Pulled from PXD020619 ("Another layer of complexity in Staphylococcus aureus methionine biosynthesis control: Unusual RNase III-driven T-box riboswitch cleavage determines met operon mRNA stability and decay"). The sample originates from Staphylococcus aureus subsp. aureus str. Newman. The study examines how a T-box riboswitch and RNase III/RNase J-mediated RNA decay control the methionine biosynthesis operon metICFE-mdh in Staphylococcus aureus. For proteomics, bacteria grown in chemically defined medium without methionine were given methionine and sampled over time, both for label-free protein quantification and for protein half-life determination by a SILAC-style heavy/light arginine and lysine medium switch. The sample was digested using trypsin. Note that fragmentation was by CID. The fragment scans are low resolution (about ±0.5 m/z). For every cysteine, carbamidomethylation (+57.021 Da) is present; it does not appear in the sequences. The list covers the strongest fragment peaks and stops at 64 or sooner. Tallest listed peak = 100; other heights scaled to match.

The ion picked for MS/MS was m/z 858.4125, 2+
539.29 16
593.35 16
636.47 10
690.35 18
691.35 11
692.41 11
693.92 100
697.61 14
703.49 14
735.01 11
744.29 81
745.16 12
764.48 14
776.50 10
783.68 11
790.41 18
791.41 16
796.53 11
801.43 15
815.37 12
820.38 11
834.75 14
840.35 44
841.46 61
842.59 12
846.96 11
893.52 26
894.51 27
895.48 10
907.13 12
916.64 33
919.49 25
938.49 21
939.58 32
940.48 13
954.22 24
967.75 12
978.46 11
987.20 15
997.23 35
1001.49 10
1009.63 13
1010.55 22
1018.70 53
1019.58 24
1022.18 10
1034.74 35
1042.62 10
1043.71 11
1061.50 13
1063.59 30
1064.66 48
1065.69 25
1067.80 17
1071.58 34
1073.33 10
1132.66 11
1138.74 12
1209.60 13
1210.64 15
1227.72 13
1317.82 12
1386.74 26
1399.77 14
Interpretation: EVTPSMMVFTNFFR(+10)
Match probability: 99%
PTMs: a heavy SILAC label on R14 | Precursor error: +1.0 ppm | Explained intensity: 25% | Cleavages seen: 6 of 13 | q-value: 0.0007 | Species: Staphylococcus aureus | Measured neutral mass: 1714.810 Da
Peak labels:
593.35 → y4
841.46 → y6 +FT
1071.58 → y8 +MV
1386.74 → y11 +PSM
693.92 → y11(2+)
744.29 → y12(2+) +T
776.50 → b7
842.59 → y6+i